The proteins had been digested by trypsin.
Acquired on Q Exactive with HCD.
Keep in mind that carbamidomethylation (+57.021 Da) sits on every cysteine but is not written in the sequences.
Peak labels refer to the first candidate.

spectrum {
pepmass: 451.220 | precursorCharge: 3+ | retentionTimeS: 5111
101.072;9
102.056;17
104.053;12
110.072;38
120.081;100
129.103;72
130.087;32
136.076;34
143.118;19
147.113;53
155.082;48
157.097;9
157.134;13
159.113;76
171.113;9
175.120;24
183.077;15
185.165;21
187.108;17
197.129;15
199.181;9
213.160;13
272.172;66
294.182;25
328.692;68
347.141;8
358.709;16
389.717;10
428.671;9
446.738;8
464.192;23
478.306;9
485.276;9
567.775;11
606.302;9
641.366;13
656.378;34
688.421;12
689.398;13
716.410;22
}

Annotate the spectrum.
147.11 -> y1; 294.18 -> y2; 478.31 -> y4; 641.37 -> y5; 389.72 -> y6(2+); 446.74 -> y7(2+); 129.10 -> y1-H2O; 130.09 -> y1-NH3; 567.78 -> y9-H2O(2+); 183.08 -> b2-NH3; 347.14 -> b6-H2O(2+); 428.67 -> b7-H2O(2+); 464.19 -> b8-H2O(2+); 101.07 -> a1; 102.06 -> Imm-E; 104.05 -> Imm-M; 110.07 -> Imm-H; 120.08 -> Imm-F; 136.08 -> Imm-Y

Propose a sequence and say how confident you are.
QAEMNHYALFK, 99%

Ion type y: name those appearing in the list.
y1, y2, y4, y5, y6 and y7.

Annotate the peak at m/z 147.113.
The ion y1 gives the peak at m/z 147.113; it corresponds to the last residue (K), charge 1+.